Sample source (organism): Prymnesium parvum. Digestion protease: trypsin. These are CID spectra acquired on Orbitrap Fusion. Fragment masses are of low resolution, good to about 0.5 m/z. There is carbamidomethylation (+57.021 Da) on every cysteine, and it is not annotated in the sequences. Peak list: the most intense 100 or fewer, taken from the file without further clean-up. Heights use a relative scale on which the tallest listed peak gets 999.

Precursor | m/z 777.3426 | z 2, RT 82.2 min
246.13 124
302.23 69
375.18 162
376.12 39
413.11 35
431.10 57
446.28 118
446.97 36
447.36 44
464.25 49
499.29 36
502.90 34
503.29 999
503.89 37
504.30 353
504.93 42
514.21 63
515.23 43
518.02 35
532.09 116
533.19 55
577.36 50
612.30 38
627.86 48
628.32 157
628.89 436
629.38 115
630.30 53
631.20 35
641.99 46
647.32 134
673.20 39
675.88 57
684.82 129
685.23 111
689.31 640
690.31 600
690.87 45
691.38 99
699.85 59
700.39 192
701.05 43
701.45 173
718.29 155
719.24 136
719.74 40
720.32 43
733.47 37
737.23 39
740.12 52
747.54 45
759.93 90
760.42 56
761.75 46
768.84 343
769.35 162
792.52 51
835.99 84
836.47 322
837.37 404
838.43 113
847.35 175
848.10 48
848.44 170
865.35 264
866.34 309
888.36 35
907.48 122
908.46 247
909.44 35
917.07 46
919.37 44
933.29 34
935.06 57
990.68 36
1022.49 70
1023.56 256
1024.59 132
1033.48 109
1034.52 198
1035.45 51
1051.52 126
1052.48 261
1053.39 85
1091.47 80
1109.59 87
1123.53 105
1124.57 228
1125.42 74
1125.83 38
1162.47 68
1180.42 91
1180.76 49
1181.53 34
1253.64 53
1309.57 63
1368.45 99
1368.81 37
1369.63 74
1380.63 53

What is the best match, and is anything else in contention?
- SVDETDAFWGAEAR	confident

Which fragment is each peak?
y5 503.29, y6 689.31, a8 837.37, y7 836.47, b8 865.35, b8-H2O 847.35, y3 375.18, b7 718.29, b6 647.32, b9 1051.52, y2 246.13, y8 907.48, y4 446.28, b5 532.09, b9-H2O 1033.48, y10 1123.53, y9 1022.49, b3 302.23, b5-H2O 514.21, b4 431.10, b5 M+1 533.19, y3 M+1 376.12, b4-H2O 413.11